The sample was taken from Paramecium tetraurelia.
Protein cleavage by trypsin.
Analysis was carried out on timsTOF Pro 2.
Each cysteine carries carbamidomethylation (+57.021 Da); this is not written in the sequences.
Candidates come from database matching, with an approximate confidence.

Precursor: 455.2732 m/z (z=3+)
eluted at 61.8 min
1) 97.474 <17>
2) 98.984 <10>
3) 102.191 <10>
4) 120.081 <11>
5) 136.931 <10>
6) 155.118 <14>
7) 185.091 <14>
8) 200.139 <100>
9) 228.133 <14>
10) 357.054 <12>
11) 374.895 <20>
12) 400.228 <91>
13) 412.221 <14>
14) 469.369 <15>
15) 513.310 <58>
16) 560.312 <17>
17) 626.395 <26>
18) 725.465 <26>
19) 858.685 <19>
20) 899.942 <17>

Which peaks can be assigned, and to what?
y(3) at 400.23, y(4) at 513.31, y(5) at 626.40, y(6) at 725.47, b(2) at 228.13, b(4) at 412.22, a(2) at 200.14, int. PS at 185.09

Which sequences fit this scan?
- NLPSVQVIIPQR (99%)